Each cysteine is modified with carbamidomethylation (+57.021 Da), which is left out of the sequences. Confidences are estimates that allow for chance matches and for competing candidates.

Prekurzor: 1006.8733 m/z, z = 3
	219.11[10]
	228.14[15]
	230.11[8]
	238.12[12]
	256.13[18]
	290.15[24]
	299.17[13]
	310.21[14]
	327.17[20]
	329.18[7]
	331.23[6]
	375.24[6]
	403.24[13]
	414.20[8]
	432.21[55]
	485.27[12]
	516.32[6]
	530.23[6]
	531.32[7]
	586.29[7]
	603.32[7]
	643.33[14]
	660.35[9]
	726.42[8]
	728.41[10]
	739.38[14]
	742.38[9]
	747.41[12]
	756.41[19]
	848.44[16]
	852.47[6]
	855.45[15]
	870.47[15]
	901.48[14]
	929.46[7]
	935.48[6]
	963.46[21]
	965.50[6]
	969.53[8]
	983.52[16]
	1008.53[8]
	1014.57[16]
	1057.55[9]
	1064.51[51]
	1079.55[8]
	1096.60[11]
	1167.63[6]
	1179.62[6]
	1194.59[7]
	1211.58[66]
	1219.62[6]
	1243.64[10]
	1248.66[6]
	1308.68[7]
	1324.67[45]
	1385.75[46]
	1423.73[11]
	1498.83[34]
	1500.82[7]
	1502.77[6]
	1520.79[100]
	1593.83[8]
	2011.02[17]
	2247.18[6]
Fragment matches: 331.23 (y3) | 531.32 (y5) | 848.44 (y8) | 963.46 (y9) | 1064.51 (y10) | 1211.58 (y11) | 1324.67 (y12) | 1423.73 (y13) | 1520.79 (y14) | 219.11 (b2) | 290.15 (b3) | 403.24 (b4) | 516.32 (b5) | 901.48 (b9) | 1014.57 (b10) | 1385.75 (b13) | 1498.83 (b14) | 643.33 (y6-17) | 1502.77 (y14-18) | 1179.62 (y22-17(2+)) | 1243.64 (y23-17(2+)) | 375.24 (a4) | 310.21 (int. IPV) | 485.27 (int. IKQD)
Top hit: FAALLQEGAIKQDIPVLFTDSTEAEAIK
Confidence: 99%
Modified residues: none; Elemental formula: C137H220N32O44; Theoretical neutral mass: 3017.5961 Da; From protein: UDP-glucose 6-dehydrogenase (ugd, A0A7H8UG15); Neutral mass: 3017.598 Da; Residues the ladder does not order: F1-A2, Q6-A9, K11-D13, S21-E23, A24-E25, A26-K28

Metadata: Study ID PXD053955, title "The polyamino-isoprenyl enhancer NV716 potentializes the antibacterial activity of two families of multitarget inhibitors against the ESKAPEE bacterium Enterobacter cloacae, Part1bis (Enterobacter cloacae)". The sample originates from Enterobacter cloacae. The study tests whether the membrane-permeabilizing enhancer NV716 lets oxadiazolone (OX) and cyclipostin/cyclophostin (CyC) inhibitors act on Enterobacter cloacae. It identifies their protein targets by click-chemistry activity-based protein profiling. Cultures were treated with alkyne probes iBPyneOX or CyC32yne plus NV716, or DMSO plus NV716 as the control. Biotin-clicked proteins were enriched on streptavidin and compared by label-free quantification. Conditions of this sample: strain: ATCC 23355; material: cell lysate; extract: streptavidin enrichment of click-labelled proteins. Proteins were digested with trypsin. The spectra were recorded on Q Exactive Plus. Charge deconvolution was applied to those fragments whose charge was readable.